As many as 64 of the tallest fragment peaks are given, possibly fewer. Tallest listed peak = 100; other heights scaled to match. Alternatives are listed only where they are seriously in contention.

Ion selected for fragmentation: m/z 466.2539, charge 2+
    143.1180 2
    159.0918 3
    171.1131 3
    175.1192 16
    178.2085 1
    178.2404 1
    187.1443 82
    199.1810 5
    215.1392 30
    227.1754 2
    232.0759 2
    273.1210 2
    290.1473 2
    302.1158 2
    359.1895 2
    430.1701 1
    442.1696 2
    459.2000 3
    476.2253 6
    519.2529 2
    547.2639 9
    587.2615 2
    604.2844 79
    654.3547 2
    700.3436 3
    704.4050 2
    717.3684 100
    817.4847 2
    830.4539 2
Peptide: TILDQWR
How sure: leaning
Other possibilities: TILQDWR (doubtful)
Two adjacent residues could be the other way round.
Observed mass: 930.493 Da
Annotation (best match): 159.09 -> imm(W), 175.12 -> y1, 187.14 -> a2, 199.18 -> IL-CO internal, 215.14 -> b2, 227.18 -> IL internal, 359.19 -> y5++, 430.17 -> DQW internal, 587.26 -> y4-NH3, 604.28 -> y4, 700.34 -> y5-NH3, 717.37 -> y5, 830.45 -> y6

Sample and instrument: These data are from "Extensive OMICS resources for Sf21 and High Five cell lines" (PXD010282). The study covers Spodoptera frugiperda and Trichoplusia ni. Conditions of this sample: strain: High Five; material: cells; extract: tryptic peptides, high pH reversed-phase prefractionated; method: MaxQuant Andromeda peak list, HCD FTMS. Protease: trypsin. Fragment peaks have been charge-reduced to 1+ wherever their charge could be determined.